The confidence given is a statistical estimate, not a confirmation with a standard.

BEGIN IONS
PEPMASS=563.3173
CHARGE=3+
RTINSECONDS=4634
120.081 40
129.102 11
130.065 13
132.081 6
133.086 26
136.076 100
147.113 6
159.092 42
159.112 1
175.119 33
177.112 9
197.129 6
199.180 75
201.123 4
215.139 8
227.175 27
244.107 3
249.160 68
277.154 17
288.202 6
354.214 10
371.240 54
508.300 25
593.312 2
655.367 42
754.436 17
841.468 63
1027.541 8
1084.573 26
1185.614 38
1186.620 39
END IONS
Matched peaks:
  175.119 y1 +R
  371.240 y3 +PV
  508.300 y4 +H
  655.367 y5 +F
  754.436 y6 +V
  841.468 y7 +S
  1027.541 y8 +W
  1084.573 y9 +G
  1185.614 y10 +T
  593.312 y10++
  227.175 b2 +LI
  354.214 y3-NH3
  199.180 a2
  197.129 int. PV
  215.139 int. IT
  244.107 int. GW
  249.160 int. IY-CO
  277.154 int. IY
  120.081 Imm-F
  136.076 Imm-Y
  159.092 Imm-W
  1186.620 y10 M+1
Proposed sequence: LIYITGWSVFHPVR
ID confidence: firm
Also possible: none found
Modifications: none
Calculated monoisotopic mass: 1686.9246 Da
Measured neutral mass: 1686.930 Da

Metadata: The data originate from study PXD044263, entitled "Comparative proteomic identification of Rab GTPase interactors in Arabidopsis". Taxonomy: Arabidopsis thaliana. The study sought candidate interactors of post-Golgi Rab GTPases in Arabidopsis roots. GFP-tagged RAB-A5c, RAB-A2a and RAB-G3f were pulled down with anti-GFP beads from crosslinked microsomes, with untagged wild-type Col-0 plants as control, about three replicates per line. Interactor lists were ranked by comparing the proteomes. Recorded for this sample: strain: Col-0; material: roots; treatment: naphthyl acetic acid; dose: 5 µM; time: 3 days after treatment (17 days growth); medium: 0.3x Murashige and Skoog, 1% sucrose, liquid; extract: anti-GFP co-immunoprecipitation of crosslinked microsomes. Protease used: trypsin. Spectra were acquired on Q Exactive.